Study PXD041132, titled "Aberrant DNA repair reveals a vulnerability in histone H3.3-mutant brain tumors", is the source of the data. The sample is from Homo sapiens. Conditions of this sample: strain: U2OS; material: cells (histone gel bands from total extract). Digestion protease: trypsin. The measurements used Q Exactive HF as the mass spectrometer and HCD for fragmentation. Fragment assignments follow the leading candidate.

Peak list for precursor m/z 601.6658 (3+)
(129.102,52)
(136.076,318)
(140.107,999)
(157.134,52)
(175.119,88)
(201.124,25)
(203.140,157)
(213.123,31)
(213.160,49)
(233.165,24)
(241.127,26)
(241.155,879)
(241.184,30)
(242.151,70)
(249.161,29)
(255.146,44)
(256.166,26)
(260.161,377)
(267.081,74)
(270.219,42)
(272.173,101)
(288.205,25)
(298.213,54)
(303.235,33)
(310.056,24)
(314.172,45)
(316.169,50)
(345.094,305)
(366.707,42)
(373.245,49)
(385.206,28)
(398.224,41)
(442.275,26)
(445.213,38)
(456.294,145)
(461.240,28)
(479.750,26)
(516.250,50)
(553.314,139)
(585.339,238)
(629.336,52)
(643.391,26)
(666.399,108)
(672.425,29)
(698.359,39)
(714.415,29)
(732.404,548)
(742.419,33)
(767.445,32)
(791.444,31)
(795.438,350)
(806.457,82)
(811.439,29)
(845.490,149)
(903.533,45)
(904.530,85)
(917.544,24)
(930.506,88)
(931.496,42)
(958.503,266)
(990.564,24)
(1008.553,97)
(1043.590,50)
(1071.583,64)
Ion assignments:
* 175.119 = y1 +R
* 272.173 = y2 +P
* 456.294 = y3 +K(prop)
* 585.339 = y4 +E
* 732.404 = y5 +F
* 366.707 = y5 2+
* 845.490 = y6 +L
* 1008.553 = y7 +Y
* 553.314 = b5
* 666.399 = b6 +L
* 795.438 = b7 +E
* 398.224 = b7 2+
* 958.503 = b8 +Y
* 479.750 = b8 2+
* 1071.583 = b9 +L
* 255.146 = y2-NH3
* 767.445 = a7
* 930.506 = a8
* 1043.590 = a9
* 461.240 = int(FEK(prop))
* 136.076 = immonium Y
Rank 1: LRAPDLEYLFEK(prop)PR
Assignment confidence: good
Modified residues: propionylation on K12 | Elemental formula: C84H131N21O23 | Explained intensity: 41% | Bonds covered: 9 of 13 | Observed mass: 1801.976 Da | Order not fixed by the main ion series: L1-D5